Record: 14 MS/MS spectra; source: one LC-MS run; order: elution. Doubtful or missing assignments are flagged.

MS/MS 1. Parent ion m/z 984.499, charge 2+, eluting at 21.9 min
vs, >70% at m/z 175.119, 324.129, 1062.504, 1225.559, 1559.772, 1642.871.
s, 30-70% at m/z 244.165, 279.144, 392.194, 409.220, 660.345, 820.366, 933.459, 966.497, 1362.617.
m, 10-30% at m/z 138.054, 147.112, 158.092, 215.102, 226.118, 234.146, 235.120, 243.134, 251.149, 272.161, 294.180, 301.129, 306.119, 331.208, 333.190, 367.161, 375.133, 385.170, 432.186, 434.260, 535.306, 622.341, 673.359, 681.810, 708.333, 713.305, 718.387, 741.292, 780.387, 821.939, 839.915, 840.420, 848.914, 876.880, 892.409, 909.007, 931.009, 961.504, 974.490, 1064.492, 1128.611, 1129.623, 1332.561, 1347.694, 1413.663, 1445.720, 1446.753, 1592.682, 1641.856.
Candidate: [Carbamidomethyl]-TLHPDLGTDKDKEQWK, very low, 30%
Identified fragments:
147.112 y1
244.165 a2
272.161 b2
333.190 y2
409.220 b3
718.387 y5
780.387 y13^2
839.915 y14-H2O^2
840.420 y14-H2O^2 M+1
848.914 y14^2
961.504 y7
1347.694 y11
1559.772 y13

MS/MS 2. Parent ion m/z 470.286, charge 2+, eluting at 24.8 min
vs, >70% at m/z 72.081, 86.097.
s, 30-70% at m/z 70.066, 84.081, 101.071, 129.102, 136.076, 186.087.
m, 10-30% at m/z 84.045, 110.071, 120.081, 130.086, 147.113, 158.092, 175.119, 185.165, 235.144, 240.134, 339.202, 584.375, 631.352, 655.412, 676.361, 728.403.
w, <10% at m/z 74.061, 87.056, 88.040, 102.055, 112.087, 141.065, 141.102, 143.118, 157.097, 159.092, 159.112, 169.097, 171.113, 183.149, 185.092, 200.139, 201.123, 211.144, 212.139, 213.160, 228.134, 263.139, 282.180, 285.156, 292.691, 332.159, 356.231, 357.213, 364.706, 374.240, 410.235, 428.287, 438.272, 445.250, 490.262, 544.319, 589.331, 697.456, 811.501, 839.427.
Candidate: [Carbamidomethyl]-AGVAPLQVK, fairly high, 85%
Theoretical neutral mass: 938.5549 Da; Bond coverage: 6 of 8
Identified fragments:
70.066 P immonium
72.081 V immonium
84.045 Q-NH3 immonium
84.081 K-NH3 immonium
86.097 L/I immonium
101.071 a1
129.102 y1-H2O
130.086 y1-NH3
141.102 int AP-CO
143.118 int VA-CO
147.113 y1
157.097 int GV
158.092 a2
169.097 int AP
171.113 int VA
183.149 int PL-CO
186.087 b2
200.139 int QV-CO
211.144 int PL
228.134 int QV
282.180 int APL
285.156 b3
292.691 y5^2
339.202 int PLQ
356.231 y3-H2O
357.213 y3-NH3
374.240 y3
438.272 int PLQV
584.375 y5
655.412 y6
811.501 y8

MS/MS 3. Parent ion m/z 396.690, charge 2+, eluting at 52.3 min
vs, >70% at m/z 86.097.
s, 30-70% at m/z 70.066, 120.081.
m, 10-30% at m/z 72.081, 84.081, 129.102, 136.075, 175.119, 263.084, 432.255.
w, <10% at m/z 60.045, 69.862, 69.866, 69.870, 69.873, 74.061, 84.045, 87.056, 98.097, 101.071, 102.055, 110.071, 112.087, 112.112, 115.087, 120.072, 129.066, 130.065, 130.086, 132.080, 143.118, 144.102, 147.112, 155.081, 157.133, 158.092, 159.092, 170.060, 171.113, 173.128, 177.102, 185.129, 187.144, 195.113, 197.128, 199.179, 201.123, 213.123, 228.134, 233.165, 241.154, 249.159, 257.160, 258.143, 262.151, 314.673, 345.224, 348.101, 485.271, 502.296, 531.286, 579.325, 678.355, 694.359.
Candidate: C[Pyro-carbamidomethyl]FGGLQK, very low, 35%
Identified fragments:
84.045 Q-NH3 immonium
84.081 K-NH3 immonium
86.097 L/I immonium
101.071 Q immonium
120.081 F immonium
129.102 y1-H2O
130.086 y1-NH3
147.112 y1
228.134 int GGL
257.160 y2-H2O
258.143 y2-NH3
263.084 a2
348.101 b3
485.271 y5-NH3
502.296 y5

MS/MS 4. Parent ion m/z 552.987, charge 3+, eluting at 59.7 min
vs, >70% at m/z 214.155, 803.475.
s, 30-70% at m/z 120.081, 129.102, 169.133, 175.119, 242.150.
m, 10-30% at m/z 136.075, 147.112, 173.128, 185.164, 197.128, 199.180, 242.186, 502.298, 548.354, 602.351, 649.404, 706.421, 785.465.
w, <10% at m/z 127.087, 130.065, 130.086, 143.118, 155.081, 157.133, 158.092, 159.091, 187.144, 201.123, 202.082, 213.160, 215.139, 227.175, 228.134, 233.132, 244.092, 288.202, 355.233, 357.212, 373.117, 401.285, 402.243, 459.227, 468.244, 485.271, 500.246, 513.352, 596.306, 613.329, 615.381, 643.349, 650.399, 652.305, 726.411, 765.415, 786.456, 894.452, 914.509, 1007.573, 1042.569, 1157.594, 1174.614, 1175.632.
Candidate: [Carbamidomethyl]-ALLKDQQPGTFLLR, medium, 75%
Identified fragments:
120.081 F immonium
127.087 int PG-CO
155.081 int PG
158.092 y1-NH3
175.119 y1
199.180 int LL-CO
214.155 a2
227.175 int LL
242.150 b2
242.186 int LK
244.092 int DQ
288.202 y2
355.233 b3
357.212 int LKD
401.285 y3
402.243 y7^2
485.271 int LKDQ
500.246 int KDQQ
548.354 y4
643.349 y11-NH3^2
649.404 y5
706.421 y6
726.411 b6
785.465 y7-H2O
786.456 y7-NH3
803.475 y7
914.509 y8-NH3
1042.569 y9-NH3
1157.594 y10-NH3
1174.614 y10

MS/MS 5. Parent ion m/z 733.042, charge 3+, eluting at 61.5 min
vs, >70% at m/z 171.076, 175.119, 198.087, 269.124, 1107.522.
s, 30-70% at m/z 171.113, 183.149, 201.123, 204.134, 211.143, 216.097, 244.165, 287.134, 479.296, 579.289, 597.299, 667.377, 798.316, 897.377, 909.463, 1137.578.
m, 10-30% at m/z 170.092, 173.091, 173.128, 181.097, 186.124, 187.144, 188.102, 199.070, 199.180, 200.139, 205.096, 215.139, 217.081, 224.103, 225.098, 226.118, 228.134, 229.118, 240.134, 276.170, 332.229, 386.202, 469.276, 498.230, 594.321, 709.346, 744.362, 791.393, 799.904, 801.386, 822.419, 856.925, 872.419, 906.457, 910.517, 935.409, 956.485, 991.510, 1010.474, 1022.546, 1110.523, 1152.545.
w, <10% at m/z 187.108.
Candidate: [Carbamidomethyl]-GTAVVNGEFKDLSLDDFKGK, medium, 75%
Identified fragments:
186.124 y2-H2O
187.108 y2-NH3
188.102 a2
198.087 b2-H2O
204.134 y2
216.097 b2
269.124 b3-H2O
287.134 b3
332.229 y3
386.202 b4
479.296 y4
594.321 y5
709.346 y6
791.393 y14-NH3^2
799.904 y14^2
856.925 y15^2
906.457 y16^2
909.463 y8
991.510 y18^2
1022.546 y9
1137.578 y10

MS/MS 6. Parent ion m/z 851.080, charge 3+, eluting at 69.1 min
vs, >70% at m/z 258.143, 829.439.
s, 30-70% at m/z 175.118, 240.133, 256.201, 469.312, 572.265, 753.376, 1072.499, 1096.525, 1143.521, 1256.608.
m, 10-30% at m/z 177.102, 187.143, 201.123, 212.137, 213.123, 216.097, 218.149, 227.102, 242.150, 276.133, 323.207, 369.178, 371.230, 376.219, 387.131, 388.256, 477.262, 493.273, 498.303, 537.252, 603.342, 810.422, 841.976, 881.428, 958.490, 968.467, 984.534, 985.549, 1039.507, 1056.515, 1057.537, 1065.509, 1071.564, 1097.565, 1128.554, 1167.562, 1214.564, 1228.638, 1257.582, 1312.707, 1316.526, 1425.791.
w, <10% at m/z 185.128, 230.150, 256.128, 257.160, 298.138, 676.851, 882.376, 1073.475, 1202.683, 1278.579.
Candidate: [Carbamidomethyl]-LSELDDRADALQAGASQFETSAAK, medium, 70%
Identified fragments:
185.128 int AL
201.123 y2-NH3
216.097 int SQ
218.149 y2
230.150 a2
240.133 b2-H2O
242.150 int LQ
258.143 b2
276.133 int QF
369.178 b3-H2O
376.219 y4
477.262 y5
572.265 b10^2
753.376 y7
881.428 y8
968.467 y9
1039.507 y10
1072.499 b9
1096.525 y11
1143.521 b10
1167.562 y12
1256.608 b11
1278.579 y13-NH3

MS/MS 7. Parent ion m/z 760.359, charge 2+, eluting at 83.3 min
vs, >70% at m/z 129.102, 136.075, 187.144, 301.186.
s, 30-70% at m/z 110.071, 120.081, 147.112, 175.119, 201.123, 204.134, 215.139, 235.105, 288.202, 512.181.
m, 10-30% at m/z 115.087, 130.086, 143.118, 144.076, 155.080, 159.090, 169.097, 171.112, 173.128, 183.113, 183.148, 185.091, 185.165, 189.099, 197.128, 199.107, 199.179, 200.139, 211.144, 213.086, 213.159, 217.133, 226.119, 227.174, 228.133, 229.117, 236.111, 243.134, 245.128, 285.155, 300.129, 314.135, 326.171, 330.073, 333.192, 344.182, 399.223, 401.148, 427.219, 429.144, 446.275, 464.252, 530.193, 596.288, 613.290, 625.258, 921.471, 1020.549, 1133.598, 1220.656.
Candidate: C[Pyro-carbamidomethyl]ADVTLEGQVYPGK, medium, 70%
Identified fragments:
129.102 y1-H2O
130.086 y1-NH3
136.075 Y immonium
147.112 y1
204.134 y2
285.155 int GQV
301.186 y3
326.171 int TLE-H2O
330.073 b3
344.182 int TLE
401.148 a4
429.144 b4
464.252 y4
512.181 b5-H2O
530.193 b5
625.258 b6-H2O

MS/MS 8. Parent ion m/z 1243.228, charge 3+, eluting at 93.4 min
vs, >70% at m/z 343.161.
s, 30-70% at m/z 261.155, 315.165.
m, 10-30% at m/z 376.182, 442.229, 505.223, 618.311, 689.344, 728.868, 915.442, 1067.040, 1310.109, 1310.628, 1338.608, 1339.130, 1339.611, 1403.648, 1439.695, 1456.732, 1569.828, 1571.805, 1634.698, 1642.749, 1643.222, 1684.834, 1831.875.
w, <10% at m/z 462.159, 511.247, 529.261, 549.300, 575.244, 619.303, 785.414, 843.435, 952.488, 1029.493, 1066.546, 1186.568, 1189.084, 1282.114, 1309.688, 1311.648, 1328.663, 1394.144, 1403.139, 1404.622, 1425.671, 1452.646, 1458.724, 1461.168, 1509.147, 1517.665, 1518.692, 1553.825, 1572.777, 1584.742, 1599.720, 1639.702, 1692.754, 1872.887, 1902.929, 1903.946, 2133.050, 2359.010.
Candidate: DNIVSYN[Deamidated]DEGGGEEDTQAFDIGTLRNPEAIEDNK picked at isotope +1, low, 45%; alternatively DNIVSYNDEGGGEEDTQAFDIGTLRNPEAIEDNK picked at isotope +2, low, 45%
A deamidated peptide is hard to tell from a heavier isotope of the unmodified one.
Identified fragments, assuming the first:
261.155 y2
315.165 a3
343.161 b3
376.182 y3
442.229 b4
505.223 y4
511.247 b5-H2O
529.261 b5
618.311 y5
689.344 y6
728.868 y13^2
785.414 y14^2
915.442 y8
1029.493 y9
1066.546 y19^2
1067.040 y19^2 M+1
1310.109 y24^2
1338.608 y25^2
1394.144 y26-H2O^2
1403.139 y26^2
1403.648 y26^2 M+1
1439.695 y13-NH3
1456.732 y13
1509.147 y28-H2O^2
1569.828 y14
1599.720 y29^2
1634.698 y30-NH3^2
1643.222 y30^2
1684.834 y15
1692.754 y31^2
1902.929 y17
1903.946 y17 M+1

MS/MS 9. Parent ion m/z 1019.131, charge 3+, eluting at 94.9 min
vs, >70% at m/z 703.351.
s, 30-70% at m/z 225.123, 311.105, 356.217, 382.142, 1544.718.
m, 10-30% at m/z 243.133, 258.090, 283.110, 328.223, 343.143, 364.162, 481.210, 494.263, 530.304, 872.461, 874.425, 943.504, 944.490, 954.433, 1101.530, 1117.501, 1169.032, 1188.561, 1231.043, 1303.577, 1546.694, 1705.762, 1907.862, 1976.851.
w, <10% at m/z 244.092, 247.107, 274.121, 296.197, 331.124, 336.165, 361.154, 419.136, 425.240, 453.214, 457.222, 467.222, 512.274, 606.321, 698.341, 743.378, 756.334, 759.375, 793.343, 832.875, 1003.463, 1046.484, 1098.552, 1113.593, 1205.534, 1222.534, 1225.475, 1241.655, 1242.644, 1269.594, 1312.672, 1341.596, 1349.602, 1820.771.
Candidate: M[Oxidation]YAVLPC[Carbamidomethyl]GGIGVDSDTVWNEMHSSSAVR picked at isotope +1, fairly high, 90%
Theoretical neutral mass: 3053.3681 Da; Bond coverage: 13 of 27
Identified fragments:
247.107 b2-CH4SO
283.110 a2
311.105 b2
382.142 b3
419.136 int DSDT
453.214 a4
481.210 b4
606.321 y6
743.378 y7
874.425 y8
1003.463 y9
1117.501 y10
1222.534 y23-NH3^2
1231.043 y23^2
1303.577 y11
1349.602 b13
1705.762 y15
1820.771 y16
1976.851 y18

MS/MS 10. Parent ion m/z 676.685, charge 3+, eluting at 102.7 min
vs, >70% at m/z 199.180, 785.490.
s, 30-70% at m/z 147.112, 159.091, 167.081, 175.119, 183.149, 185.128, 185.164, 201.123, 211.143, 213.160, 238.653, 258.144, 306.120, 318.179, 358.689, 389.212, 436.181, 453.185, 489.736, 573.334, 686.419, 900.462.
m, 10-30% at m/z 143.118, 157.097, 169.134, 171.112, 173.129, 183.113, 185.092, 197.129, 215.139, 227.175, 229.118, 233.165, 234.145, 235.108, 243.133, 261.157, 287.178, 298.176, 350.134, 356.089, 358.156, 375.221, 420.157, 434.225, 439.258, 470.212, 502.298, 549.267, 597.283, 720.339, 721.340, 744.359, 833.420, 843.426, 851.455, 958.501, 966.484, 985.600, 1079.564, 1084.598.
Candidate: QH[Carbamidomethyl]FPATPLLDYALEVEK, very low, 20%; alternatively [Carbamidomethyl]-QHFPATPLLDYALEVEK, very low, 15%
The site of the modification is ambiguous.
Identified fragments, assuming the first:
147.112 y1
258.144 y2-H2O
306.120 b2-NH3
375.221 y3
453.185 b3-NH3
470.212 b3
549.267 b4-H2O
721.340 b6-H2O
851.455 y7
966.484 y8
1079.564 y9

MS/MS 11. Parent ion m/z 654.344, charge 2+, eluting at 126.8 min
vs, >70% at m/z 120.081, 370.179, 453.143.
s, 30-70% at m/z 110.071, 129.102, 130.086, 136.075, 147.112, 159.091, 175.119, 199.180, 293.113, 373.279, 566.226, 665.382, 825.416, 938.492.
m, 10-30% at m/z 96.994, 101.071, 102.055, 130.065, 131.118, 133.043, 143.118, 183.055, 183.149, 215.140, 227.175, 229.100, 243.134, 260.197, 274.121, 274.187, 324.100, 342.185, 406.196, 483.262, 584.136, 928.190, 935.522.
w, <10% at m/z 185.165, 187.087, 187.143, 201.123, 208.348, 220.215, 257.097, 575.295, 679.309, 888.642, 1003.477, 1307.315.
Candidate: C[Pyro-carbamidomethyl]LILC[Carbamidomethyl]YELLK, medium, 75%
Identified fragments:
102.055 E immonium
129.102 y1-H2O
130.086 y1-NH3
133.043 C(cam) immonium
136.075 Y immonium
147.112 y1
229.100 a2
257.097 b2
260.197 y2
342.185 a3
370.179 b3
373.279 y3
406.196 int YEL
453.143 int C[Carbamidomethyl]YE
483.262 b4
566.226 int LC[Carbamidomethyl]YE
665.382 y5
825.416 y6
938.492 y7

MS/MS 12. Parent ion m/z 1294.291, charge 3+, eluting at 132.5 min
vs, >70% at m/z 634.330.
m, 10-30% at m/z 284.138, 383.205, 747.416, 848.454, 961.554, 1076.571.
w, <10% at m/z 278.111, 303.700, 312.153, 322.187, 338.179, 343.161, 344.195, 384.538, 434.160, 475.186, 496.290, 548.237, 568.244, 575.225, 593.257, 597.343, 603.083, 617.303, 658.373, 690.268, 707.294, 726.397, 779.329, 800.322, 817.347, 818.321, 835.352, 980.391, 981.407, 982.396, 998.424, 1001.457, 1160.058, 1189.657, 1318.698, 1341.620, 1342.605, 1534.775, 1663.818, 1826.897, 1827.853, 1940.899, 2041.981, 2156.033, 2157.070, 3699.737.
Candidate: SYNDLNQYPVFPWVITNYESEELDLTLPTNFR picked at isotope +3, fairly high, 90%; alternatively SYNDLNQYPVFPWVITN[Deamidated]YESEELDLTLPTNFR picked at isotope +2, very low, 10%
A deamidated peptide is hard to tell from a heavier isotope of the unmodified one.
Theoretical neutral mass: 3876.8523 Da; Bond coverage: 18 of 31
Identified fragments, assuming the first:
278.111 int YN
284.138 int PW
322.187 y2
343.161 int NDL
344.195 int PVF
383.205 int PWV
496.290 int PWVI
593.257 b5
597.343 int PWVIT
617.303 y5-NH3
634.330 y5
690.268 b6-NH3
707.294 b6
726.397 int PVFPWV
747.416 y6
817.347 b7-H2O
818.321 b7-NH3
835.352 b7
848.454 y7
961.554 y8
981.407 b8-NH3
998.424 b8
1076.571 y9
1189.657 y10
1318.698 y11
1341.620 b11
1534.775 y13
1663.818 y14
1826.897 y15
1940.899 y16
2041.981 y17

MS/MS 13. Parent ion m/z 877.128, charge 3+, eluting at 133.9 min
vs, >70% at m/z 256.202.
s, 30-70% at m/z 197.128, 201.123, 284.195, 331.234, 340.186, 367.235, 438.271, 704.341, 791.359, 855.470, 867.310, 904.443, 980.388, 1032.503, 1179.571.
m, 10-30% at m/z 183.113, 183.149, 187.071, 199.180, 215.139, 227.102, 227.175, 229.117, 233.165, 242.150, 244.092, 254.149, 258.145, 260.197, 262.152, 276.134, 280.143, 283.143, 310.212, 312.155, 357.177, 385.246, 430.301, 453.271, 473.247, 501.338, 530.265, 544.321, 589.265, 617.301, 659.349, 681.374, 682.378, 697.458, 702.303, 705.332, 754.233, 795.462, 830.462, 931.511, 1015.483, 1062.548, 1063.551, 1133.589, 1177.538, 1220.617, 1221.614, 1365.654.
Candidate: [Carbamidomethyl]-LLTAPELILDQWFQLSSSGPNSR, medium, 70%
Identified fragments:
256.202 a2
262.152 y2
284.195 b2
340.186 int PEL
357.177 int LDQ
367.235 b3-H2O
385.246 b3
438.271 b4-H2O
453.271 int PELI
473.247 y4
530.265 y5
617.301 y6
682.378 b6
704.341 y7
791.359 y8
795.462 b7
904.443 y9
1015.483 y10-NH3
1032.503 y10
1179.571 y11
1221.614 y22-NH3^2
1365.654 y12

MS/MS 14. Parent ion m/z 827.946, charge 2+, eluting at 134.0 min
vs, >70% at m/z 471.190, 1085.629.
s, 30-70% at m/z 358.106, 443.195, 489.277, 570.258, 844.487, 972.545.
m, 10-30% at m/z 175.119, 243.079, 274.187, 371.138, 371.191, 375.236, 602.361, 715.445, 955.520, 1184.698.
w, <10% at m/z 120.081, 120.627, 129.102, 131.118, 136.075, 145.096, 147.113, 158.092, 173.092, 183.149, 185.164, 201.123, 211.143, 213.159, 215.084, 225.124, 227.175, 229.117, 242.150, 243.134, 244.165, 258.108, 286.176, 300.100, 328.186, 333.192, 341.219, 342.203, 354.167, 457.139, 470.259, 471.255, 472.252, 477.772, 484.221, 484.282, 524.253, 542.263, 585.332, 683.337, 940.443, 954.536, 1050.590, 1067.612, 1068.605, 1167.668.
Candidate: C[Pyro-carbamidomethyl]VDLVIQELINTVR, medium, 75%
Identified fragments:
158.092 y1-NH3
175.119 y1
185.164 int LV-CO
201.123 int TV
213.159 int LV
215.084 a2
225.124 int EL-H2O
227.175 int LI
229.117 int DL
242.150 int IQ
243.079 b2
243.134 int EL
258.108 int QE
274.187 y2
328.186 int VDL
341.219 int VIQ
358.106 b3
371.191 int IQE
375.236 y3
443.195 a4
470.259 int VIQE
471.190 b4
472.252 y4-NH3
477.772 y8-H2O^2
489.277 y4
542.263 a5
570.258 b5
585.332 y5-NH3
602.361 y5
683.337 b6
715.445 y6
844.487 y7
940.443 b8
954.536 y8-H2O
955.520 y8-NH3
972.545 y8
1067.612 y9-H2O
1068.605 y9-NH3
1085.629 y9
1167.668 y10-NH3
1184.698 y10

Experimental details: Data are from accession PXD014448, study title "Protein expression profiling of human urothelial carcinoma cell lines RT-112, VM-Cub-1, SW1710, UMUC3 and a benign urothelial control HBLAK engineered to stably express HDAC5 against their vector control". Source species: Homo sapiens. Recorded for this sample: strain: SW1710; material: cultured cells; genotype: HDAC5 overexpression (lentiviral); health: urothelial carcinoma; medium: DMEM GlutaMAX with 10% fetal calf serum. Cleaved with trypsin. Instrument: Q Exactive (fragmentation by HCD).